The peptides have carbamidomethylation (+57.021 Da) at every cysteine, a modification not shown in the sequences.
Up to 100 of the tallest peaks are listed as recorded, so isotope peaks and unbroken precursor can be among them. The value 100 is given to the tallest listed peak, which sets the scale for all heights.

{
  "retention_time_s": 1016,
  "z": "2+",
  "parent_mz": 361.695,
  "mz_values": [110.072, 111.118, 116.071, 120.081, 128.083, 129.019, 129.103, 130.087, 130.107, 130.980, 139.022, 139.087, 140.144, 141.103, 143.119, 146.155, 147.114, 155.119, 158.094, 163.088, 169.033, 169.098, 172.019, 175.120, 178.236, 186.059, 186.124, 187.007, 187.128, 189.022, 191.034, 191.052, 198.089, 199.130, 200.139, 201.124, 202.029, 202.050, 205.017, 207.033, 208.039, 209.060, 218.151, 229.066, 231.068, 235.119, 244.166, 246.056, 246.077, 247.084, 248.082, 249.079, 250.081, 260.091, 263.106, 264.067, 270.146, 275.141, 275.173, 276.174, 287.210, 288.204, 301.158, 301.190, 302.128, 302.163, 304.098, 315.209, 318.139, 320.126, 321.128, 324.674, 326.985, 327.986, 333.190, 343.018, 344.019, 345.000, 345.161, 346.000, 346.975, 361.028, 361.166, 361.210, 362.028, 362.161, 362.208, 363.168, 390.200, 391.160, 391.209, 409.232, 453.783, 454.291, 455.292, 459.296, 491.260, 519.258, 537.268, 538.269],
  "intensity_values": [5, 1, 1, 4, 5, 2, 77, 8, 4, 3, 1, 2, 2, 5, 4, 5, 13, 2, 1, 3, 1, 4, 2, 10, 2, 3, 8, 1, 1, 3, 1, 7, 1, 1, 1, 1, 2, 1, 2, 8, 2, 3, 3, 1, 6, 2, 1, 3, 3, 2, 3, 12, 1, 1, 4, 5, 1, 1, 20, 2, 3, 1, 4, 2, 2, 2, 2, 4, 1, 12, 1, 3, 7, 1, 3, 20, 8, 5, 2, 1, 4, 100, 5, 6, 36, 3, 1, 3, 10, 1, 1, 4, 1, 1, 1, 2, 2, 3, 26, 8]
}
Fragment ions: Imm-F (120.08) | y1-H2O (129.10) | y1-NH3 (130.09) | y1-H2O isotope (130.11) | y1 (147.11) | b2-NH3 (169.10) | b2 (186.12) | b2 isotope (187.13) | y2-H2O (200.14) | y2-NH3 (201.12) | y2 (218.15) | y3 (275.17) | y3 isotope (276.17) | int. FDG (320.13) | int. FDG isotope (321.13) | y6-NH3^2 (324.67) | b3 (333.19) | y4 (390.20) | int. FDGA (391.16) | y5-H2O (519.26) | y5 (537.27) | y5 isotope (538.27)
Shortlist:
  GKFDGAK [fairly confident, 95%]
Modifications: none
Explained intensity: 37%
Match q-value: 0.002
Taxon: Mus musculus
Measured neutral mass: 721.375 Da
Order taken from the database: G1-K2

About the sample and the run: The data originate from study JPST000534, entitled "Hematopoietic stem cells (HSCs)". The sample originates from Mus musculus. The sample: material: hematopoietic stem cells. The proteins were cleaved with trypsin. The experiment used Orbitrap Fusion Lumos as its mass spectrometer.